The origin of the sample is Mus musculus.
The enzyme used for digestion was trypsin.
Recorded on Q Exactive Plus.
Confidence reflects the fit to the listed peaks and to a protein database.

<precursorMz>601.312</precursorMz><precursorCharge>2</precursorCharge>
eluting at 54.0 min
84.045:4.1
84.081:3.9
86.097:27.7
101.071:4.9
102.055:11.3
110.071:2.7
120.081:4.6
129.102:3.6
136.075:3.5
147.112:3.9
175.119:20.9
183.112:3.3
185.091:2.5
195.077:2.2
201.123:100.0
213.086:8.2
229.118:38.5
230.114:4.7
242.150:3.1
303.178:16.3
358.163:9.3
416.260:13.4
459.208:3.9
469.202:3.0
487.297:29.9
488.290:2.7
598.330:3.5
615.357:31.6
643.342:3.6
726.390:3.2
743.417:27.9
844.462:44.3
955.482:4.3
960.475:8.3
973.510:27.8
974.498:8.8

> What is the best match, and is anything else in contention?
DLETQQALQR 99%

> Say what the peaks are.
y1 (175.119); y2 (303.178); y3 (416.260); y4 (487.297); y5 (615.357); y6 (743.417); y7 (844.462); y8 (973.510); b2 (229.118); b3 (358.163); b4 (459.208); y5-NH3 (598.330); y6-NH3 (726.390); y8-H2O (955.482); a2 (201.123); internal-TQ (230.114); internal-LQ (242.150); immonium E-H2O (84.045); immonium L/I (86.097); immonium Q (101.071); immonium E (102.055)

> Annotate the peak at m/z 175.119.
Ion y1 is the peak at m/z 175.119: the last residue (R), charge 1+.

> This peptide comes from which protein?
Myosin phosphatase Rho-interacting protein (Q8C8T6), residues 820 to 829; it is shared, with other genes numbering 1.

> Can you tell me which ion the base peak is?
For m/z 201.123, the assignment is a2: the first 2 residues (DL), charge 1+, minus CO.

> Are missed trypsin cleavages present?
Missed sites: 0.